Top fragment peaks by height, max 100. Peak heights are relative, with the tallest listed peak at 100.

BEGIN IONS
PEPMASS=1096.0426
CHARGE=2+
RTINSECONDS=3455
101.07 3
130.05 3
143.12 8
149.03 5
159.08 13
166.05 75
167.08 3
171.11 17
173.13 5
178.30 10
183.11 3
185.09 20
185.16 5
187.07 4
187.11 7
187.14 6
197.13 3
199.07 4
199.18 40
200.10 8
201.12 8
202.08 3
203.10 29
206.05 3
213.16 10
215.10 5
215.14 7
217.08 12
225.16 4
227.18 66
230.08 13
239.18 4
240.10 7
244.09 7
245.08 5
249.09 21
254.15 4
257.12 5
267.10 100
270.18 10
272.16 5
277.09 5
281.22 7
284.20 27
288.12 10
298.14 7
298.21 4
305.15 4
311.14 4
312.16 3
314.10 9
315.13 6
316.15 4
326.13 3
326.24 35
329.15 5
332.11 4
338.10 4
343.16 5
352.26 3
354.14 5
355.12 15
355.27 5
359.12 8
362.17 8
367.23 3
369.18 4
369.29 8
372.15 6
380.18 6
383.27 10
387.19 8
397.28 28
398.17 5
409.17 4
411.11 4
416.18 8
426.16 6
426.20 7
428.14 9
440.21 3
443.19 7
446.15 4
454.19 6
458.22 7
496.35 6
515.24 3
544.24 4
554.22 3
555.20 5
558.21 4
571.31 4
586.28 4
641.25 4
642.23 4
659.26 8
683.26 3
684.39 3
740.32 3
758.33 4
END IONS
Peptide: LLVAVTDAQQDVNDESIITM[+15.9949] (prob. 55%); else none of these (prob. 45%)
Precursor neutral mass: 2190.071 Da
Identified fragments: 101.07 is immonium Q; 166.05 is y1; 199.18 is a2; 203.10 is y2-CH4SO; 227.18 is b2; 249.09 is y2-H2O; 254.15 is internal-AVT-H2O; 267.10 is y2; 270.18 is internal-VAV; 272.16 is internal-AVT; 284.20 is internal-LVA; 288.12 is internal-TDA; 298.14 is internal-VTD-H2O; 314.10 is internal-DES-H2O; 315.13 is internal-DAQ; 316.15 is internal-VTD; 326.24 is b3; 329.15 is internal-DVN; 332.11 is internal-DES; 343.16 is internal-QDV; 359.12 is internal-NDE; 362.17 is y3-H2O; 369.29 is a4; 372.15 is internal-QQD; 380.18 is y3; 383.27 is internal-LVAV; 387.19 is internal-AVTD; 397.28 is b4; 416.18 is internal-TDAQ; 443.19 is internal-DAQQ; 446.15 is internal-NDES; 496.35 is b5

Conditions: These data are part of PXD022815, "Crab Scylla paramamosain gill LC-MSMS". The sample derives from Scylla paramamosain. The peptides result from digestion with trypsin. Fragmentation was carried out by HCD, with Orbitrap Fusion Lumos as the instrument.